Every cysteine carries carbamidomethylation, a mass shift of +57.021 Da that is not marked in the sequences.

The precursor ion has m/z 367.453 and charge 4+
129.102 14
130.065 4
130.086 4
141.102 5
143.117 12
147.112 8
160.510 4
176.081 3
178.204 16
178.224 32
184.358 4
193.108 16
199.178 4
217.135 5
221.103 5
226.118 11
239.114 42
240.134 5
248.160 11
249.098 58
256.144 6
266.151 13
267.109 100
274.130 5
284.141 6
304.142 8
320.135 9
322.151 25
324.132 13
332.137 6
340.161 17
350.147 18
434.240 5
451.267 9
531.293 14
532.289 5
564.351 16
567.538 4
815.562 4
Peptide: FPQIK[GG]AHPWTK
Conf.: 0.90
Mods: a diglycine remnant of ubiquitin on K5; Backbone bonds with an ion: 4 of 10
Ions assigned: 129.102 is y1-H2O; 531.293 is y4; 266.151 is y4(2+); 248.160 is y2; 147.112 is y1; 434.240 is y3; 217.135 is a2; 130.086 is y1-NH3

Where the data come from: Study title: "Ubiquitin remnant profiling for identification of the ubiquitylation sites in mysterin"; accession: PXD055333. Organism(s): Homo sapiens. The protease used was trypsin. Which instrument and fragmentation? Orbitrap Fusion Lumos and HCD.